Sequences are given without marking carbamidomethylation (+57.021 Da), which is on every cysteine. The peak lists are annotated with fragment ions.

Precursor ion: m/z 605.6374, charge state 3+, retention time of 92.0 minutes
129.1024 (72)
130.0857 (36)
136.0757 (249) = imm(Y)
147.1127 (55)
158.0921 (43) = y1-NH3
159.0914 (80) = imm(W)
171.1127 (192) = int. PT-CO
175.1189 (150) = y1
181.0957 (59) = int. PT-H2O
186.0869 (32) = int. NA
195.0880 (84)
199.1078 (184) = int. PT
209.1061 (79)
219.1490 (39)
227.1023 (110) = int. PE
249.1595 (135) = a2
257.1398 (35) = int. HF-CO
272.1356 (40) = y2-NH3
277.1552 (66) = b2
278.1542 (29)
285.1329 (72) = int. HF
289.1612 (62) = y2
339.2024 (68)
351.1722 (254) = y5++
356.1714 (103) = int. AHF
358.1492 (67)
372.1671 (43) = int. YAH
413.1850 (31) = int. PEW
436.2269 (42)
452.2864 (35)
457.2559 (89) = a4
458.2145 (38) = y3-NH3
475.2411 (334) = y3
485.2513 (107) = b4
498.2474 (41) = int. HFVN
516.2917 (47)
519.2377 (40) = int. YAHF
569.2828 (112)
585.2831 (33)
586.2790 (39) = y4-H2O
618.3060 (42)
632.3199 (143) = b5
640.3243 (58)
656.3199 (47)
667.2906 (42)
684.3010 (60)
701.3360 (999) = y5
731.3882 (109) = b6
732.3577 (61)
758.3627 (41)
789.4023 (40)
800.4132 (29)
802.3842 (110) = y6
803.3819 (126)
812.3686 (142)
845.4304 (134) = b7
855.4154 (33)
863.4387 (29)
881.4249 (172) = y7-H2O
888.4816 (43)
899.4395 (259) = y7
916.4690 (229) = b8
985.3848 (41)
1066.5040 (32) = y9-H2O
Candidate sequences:
  LYAHFVNAPTPEWNR (confident)
Formula: C85H119N23O22 | Theoretical neutral mass: 1813.8900 Da | Backbone bonds with an ion: 11 of 14 | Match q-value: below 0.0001 | Residues the ladder does not order: L1-Y2, A3-H4, P11-E12

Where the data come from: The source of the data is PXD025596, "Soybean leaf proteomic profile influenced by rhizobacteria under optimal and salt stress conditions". Derived from Glycine max. Leaf protein extracted with a plant total protein kit after methanol/acetone washes, tryptic digestion, shotgun LC-MS/MS on Orbitrap, Mascot search against soybean RefSeq. Experimental condition: material: leaf; setting: growth chamber, vermiculite; time: 28 days after planting. The sample was digested using trypsin. Instrument for these spectra: Q Exactive HF.